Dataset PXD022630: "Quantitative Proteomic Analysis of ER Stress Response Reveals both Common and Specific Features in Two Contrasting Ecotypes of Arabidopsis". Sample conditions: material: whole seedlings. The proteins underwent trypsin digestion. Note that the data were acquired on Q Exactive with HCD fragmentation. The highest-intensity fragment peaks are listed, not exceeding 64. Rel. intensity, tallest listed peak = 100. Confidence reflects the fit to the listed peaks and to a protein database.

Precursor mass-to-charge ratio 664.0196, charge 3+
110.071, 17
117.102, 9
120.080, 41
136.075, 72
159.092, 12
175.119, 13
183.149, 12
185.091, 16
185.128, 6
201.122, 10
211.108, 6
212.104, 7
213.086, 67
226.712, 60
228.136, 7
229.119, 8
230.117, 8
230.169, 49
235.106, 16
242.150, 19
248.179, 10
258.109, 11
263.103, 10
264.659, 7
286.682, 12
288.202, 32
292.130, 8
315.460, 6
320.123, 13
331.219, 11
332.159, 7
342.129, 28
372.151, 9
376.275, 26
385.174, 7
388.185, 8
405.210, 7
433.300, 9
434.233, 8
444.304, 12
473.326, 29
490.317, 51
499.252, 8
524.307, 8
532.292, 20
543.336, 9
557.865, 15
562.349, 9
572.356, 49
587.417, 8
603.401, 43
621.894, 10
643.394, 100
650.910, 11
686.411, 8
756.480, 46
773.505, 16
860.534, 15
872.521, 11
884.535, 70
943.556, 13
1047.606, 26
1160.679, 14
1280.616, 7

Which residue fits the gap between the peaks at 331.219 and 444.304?
Measured gap 113.085 versus residue mass 113.084: a match to leucine or isoleucine (L/I).

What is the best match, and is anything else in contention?
1. [TMT6plex]-TLQALQYIQENPDEV: strong

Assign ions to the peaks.
m/z 136.075: imm. Y
m/z 229.119: y2-H2O
m/z 230.169: cleaved tag
m/z 331.219: b1
m/z 342.129: int PDE
m/z 372.151: int QEN
m/z 405.210: int LQY
m/z 444.304: b2
m/z 572.356: b3
m/z 643.394: b4
m/z 756.480: b5
m/z 884.535: b6
m/z 1047.606: b7
m/z 1160.679: b8

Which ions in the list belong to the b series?
b1, b2, b3, b4, b5, b6, b7 and b8.

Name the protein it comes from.
2-Cys peroxiredoxin BAS1, chloroplastic (BAS1, Q96291), residues 226 to 240.

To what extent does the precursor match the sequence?
The mass error is +5.6 ppm, as the calculated m/z is 664.0159.

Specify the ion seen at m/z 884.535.
The signal at m/z 884.535 is annotated b6: the first 6 residues (TLQALQ), charge 1+.